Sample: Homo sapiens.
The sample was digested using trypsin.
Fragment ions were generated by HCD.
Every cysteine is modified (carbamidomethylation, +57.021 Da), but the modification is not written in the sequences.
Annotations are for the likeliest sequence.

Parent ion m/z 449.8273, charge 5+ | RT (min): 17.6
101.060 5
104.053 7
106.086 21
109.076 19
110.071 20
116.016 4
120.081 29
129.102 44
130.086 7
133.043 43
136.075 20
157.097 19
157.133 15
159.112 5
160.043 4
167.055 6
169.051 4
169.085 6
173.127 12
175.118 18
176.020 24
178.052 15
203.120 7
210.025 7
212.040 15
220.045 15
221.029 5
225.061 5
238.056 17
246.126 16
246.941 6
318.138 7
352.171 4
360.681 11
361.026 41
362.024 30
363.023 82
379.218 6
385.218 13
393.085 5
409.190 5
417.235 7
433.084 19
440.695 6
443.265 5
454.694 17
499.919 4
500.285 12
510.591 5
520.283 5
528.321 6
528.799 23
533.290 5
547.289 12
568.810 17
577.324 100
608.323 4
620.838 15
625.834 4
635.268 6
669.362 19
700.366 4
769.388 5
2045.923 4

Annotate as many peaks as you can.
y1 (175.118), y6++ (379.218), y7++ (443.265), y8++ (500.285), y9++ (528.799), y10++ (577.324), y10+++ (385.218), y11++ (620.838), y12++ (669.362), y13+++ (499.919), b5 (635.268), b5++ (318.138), b7++ (454.694), y9-NH3++ (520.283), y10-NH3++ (568.810), a1 (133.043), a2 (246.126), Imm-H (110.071)

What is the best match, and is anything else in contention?
CLHHSICPSPGNKERISPR
Chance of being right: 99%